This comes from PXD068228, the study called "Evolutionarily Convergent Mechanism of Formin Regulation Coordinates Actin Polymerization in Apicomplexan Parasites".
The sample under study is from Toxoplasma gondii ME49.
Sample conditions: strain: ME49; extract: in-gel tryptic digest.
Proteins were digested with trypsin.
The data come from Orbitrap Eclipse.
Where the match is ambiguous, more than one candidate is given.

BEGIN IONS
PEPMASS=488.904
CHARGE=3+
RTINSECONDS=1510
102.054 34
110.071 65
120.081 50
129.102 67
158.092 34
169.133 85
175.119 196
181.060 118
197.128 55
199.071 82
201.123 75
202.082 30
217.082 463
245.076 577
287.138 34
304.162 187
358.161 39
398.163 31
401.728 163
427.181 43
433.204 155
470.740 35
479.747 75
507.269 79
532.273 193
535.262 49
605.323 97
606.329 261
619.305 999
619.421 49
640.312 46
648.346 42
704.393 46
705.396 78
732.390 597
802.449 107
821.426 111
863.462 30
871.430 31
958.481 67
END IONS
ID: ANSSFHSQVGQFR
How sure: 99%
Other possibilities: -
PTMs: none; Elemental formula: C63H93N21O20; Monoisotopic mass: 1463.6906 Da; Matched intensity: 18%; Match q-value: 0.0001; Source protein: PUB domain-containing protein (TGME49_209100, S8GKJ4); Protein positions: 209-221; Species: Toxoplasma gondii; Precursor neutral mass: 1463.690 Da; Residues whose order the peaks leave open: A1-N2, S3-F5, S7-Q8, G10-F12
Assigned peaks:
110.071 immonium H
120.081 immonium F
158.092 a2
175.119 y1
470.740 y8-H2O 2+
479.747 y8 2+
507.269 y4
606.329 y5
640.312 y11 2+
821.426 y7
958.481 y8
Another precursor seems to contribute: DELSVEER [z=2] - b2 245.076, y2 304.162, b3 358.161, y3 433.204, y4 532.273, y5 619.305, y6 732.390